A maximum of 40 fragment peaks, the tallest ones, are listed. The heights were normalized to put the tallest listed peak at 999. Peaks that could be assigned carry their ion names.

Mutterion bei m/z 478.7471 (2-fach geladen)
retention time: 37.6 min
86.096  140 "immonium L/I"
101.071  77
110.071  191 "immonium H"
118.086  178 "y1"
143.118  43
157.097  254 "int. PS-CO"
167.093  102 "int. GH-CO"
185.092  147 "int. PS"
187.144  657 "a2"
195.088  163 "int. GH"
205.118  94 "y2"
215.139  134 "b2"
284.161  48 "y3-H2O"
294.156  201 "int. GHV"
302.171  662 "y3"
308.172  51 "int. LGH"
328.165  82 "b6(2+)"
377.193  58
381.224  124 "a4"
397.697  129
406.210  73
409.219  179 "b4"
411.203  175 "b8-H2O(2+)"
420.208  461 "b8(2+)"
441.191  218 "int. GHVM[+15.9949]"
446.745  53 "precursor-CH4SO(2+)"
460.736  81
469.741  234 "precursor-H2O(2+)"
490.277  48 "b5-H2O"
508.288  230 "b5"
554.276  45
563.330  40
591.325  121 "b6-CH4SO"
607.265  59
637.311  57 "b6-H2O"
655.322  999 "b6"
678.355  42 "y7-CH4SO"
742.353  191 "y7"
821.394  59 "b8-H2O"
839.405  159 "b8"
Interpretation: TLGHVM[+15.9949]PSV, probability 0.99
Modifications: oxidation on M6; Molecular formula: C41H69N11O13S; Error: -0.1 ppm; Intensity explained: 91%; Cleavages seen: 6 of 8; Neutral mass: 955.480 Da

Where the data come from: The sample originates from Homo sapiens. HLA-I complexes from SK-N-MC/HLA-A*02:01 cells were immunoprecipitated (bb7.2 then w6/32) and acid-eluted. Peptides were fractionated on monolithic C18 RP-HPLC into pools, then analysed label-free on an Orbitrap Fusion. Recorded for this sample: run type: fraction series; strain: SK-N-MC expressing HLA-A*02:01; material: cells; health: Ewing sarcoma; treatment: interferon gamma; dose: 100 IU/mL; time: 24 h; extract: HLA class I peptides (bb7.2 immunoprecipitation); fraction: 8. No protease digestion was performed before the peptides were measured. Fragmentation by HCD; spectra measured on Orbitrap Fusion.